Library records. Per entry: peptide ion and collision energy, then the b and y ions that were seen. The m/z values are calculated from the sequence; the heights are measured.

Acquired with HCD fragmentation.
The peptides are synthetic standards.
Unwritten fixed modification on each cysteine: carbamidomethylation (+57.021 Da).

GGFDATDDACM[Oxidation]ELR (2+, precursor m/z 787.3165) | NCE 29
175.1190,387 [y1]
262.1186,290 [b3]
288.2030,243 [y2]
377.1456,392 [b4]
417.2456,139 [y3]
448.1827,198 [b5]
549.2303,41 [b6]
563.7288,39 [y9²⁺]
564.2810,155 [y4]
724.3116,458 [y5]
795.3488,538 [y6]
910.3757,615 [y7]
1025.4027,976 [y8]
1126.4503,999 [y9]
1197.4874,495 [y10]
1312.5144,301 [y11]

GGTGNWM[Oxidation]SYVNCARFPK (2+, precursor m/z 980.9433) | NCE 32
147.1128,285 [y1]
216.0979,81 [b3]
244.1656,618 [y2]
273.1194,203 [b4]
391.2340,180 [y3]
547.3351,246 [y4]
573.2416,125 [b6]
618.3722,205 [y5]
778.4028,346 [y6]
787.8658,81 [y12²⁺]
892.4458,999 [y7]
991.5142,689 [y8]
1154.5775,466 [y9]
1241.6095,924 [y10]
1388.6449,232 [y11]
1574.7242,102 [y12]

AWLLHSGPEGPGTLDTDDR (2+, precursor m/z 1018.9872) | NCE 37
175.1190,370 [y1]
258.1237,999 [b2]
290.1459,678 [y2]
371.2078,545 [b3]
405.1729,41 [y3]
484.2918,34 [b4]
506.2205,450 [y4]
621.2474,48 [y5]
621.3508,86 [b5]
636.7888,23 [y12²⁺]
652.3251,19 [b13²⁺]
665.2995,32 [y13²⁺]
708.3828,64 [b6]
734.3315,65 [y6]
765.4042,27 [b7]
777.3450,119 [y15²⁺]
833.8870,22 [y16²⁺]
835.3792,38 [y7]
890.4290,20 [y17²⁺]
892.4007,28 [y8]
989.4534,186 [y9]
1046.4749,349 [y10]
1175.5175,47 [y11]
1272.5702,223 [y12]
1329.5917,350 [y13]
1416.6238,509 [y14]
1553.6826,165 [y15]
1666.7667,47 [y16]

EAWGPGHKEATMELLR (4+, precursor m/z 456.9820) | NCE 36
175.1190,771 [y1]
201.0870,87 [b2]
201.1472,29 [y3²⁺]
288.2030,739 [y2]
401.2871,925 [y3]
530.3297,999 [y4]
661.3702,292 [y5]
719.8772,90 [y13²⁺]
762.4178,92 [y6]
833.4550,122 [y7]
962.4976,123 [y8]
1090.5925,75 [y9]

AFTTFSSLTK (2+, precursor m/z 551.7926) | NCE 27
147.1128,41 [y1]
219.1128,330 [b2]
248.1605,63 [y2]
320.1605,98 [b3]
341.6921,17 [y6²⁺]
361.2445,21 [y3]
392.2160,25 [y7²⁺]
421.2082,8 [b4]
442.7398,42 [y8²⁺]
448.2766,50 [y4]
516.2740,23 [y9²⁺]
535.3086,192 [y5]
682.3770,414 [y6]
783.4247,459 [y7]
884.4724,999 [y8]
1031.5408,18 [y9]

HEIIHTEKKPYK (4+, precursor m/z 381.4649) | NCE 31
147.1128,476 [y1]
204.1181,461 [y3²⁺]
267.1088,649 [b2]
268.1656,49 [y4²⁺]
310.1761,542 [y2]
315.6715,237 [b5²⁺]
332.2130,68 [y5²⁺]
344.1942,80 [y8³⁺]
366.1954,169 [b6²⁺]
372.8769,293 [b9³⁺]
380.1928,667 [b3]
405.2278,37 [b10³⁺]
407.2289,999 [y3]
430.7167,104 [b7²⁺]
447.2582,141 [y7²⁺]
459.5822,114 [b11³⁺]
493.2769,555 [b4]
494.7642,66 [b8²⁺]
515.7877,148 [y8²⁺]
535.3239,116 [y4]
572.3297,54 [y9²⁺]
630.3358,75 [b5]
663.4188,57 [y5]
731.3835,71 [b6]
893.5091,37 [y7]

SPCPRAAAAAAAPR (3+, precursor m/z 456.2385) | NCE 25
136.5895,2 [y2²⁺]
172.1080,3 [y3²⁺]
175.1190,22 [y1]
185.0921,110 [b2]
207.6266,21 [y4²⁺]
243.1452,67 [y5²⁺]
272.1717,83 [y2]
278.6637,38 [y6²⁺]
299.6419,9 [b5²⁺]
314.1823,6 [y7²⁺]
335.1605,14 [b6²⁺]
343.2088,191 [y3]
345.1227,64 [b3]
370.6790,89 [b7²⁺]
406.1976,166 [b8²⁺]
414.2459,488 [y4]
441.7162,209 [b9²⁺]
463.2700,7 [y10²⁺]
477.2347,114 [b10²⁺]
485.2831,399 [y5]
511.7963,919 [y11²⁺]
512.7533,35 [b11²⁺]
548.2719,6 [b12²⁺]
556.3202,168 [y6]
591.8116,999 [y12²⁺]
596.7982,5 [b13²⁺]
598.2766,6 [b5]
627.3573,66 [y7]
640.3380,169 [y13²⁺]
669.3137,10 [b6]
698.3944,9 [y8]
740.3508,53 [b7]
769.4315,9 [y9]
811.3879,125 [b8]
882.4250,104 [b9]
953.4622,31 [b10]

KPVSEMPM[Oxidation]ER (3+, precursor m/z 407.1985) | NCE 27
175.1190,86 [y1]
226.1550,56 [b2]
274.6285,684 [y4²⁺]
304.1616,52 [y2]
325.2234,62 [b3]
412.2554,64 [b4]
451.1969,143 [y3]
541.2980,961 [b5]
548.2497,999 [y4]
672.3385,229 [b6]
679.2902,38 [y5]

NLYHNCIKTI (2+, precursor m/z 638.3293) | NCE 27
228.1343,350 [b2]
233.1496,715 [y2]
391.1976,344 [b3]
524.7659,383 [y8²⁺]
572.7820,688 [b9²⁺]
885.4611,365 [y7]
915.4141,999 [b7]
1043.5092,325 [b8]
1048.5244,515 [y8]

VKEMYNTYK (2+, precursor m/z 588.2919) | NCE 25
147.1128,58 [y1]
228.1707,305 [b2]
310.1761,33 [y2]
357.2133,107 [b3]
411.2238,26 [y3]
433.7075,3 [b7²⁺]
488.2537,26 [b4]
525.2667,51 [y4]
538.7577,652 [y8²⁺]
651.3171,15 [b5]
688.3301,101 [y5]
765.3600,6 [b6]
819.3705,216 [y6]
866.4077,23 [b7]
948.4131,999 [y7]
1029.4709,28 [b8]
1076.5081,34 [y8]